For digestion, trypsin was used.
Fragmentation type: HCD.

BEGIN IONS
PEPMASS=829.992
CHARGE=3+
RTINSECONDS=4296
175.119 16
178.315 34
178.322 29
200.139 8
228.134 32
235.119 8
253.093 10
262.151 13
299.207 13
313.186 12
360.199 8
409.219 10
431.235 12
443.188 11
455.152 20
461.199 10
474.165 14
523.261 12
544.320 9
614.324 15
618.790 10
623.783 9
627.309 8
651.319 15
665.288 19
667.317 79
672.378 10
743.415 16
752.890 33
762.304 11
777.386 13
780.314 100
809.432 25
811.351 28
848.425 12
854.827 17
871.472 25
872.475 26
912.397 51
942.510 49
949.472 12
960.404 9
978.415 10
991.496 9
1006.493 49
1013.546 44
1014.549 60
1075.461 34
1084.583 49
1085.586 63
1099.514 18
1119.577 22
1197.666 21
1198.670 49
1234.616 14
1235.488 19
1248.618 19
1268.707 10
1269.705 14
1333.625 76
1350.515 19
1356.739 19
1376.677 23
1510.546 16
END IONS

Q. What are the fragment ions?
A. 175.119 [y1]; 253.093 [b2]; 262.151 [y2]; 409.219 [y3]; 455.152 [b4]; 474.165 [internal-DPTC(cam)]; 523.261 [y4]; 651.319 [y5]; 665.288 [b6]; 762.304 [b7-H2O]; 780.314 [b7]; 811.351 [y6]; 854.827 [y13²⁺]; 912.397 [y7]; 960.404 [b9-H2O]; 978.415 [b9]; 1075.461 [y8]; 1235.488 [y9]; 1350.515 [y10]; 1510.546 [y11]

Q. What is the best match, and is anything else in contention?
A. HDDSPLDPTC(cam)DC(cam)YTC(cam)QNFSR
Confidence: 0.99
Probably co-isolated: SSQSALAAAQAQLANAR, charge 2, m/z 829.43; its peaks: 360.199 [y3]; 431.235 [y4]; 461.199 [b5]; 544.320 [y5]; 672.378 [y6]; 743.415 [y7]; 871.472 [y8]; 942.510 [y9]; 1013.546 [y10]; 1084.583 [y11]; 1197.666 [y12]; 1268.707 [y13]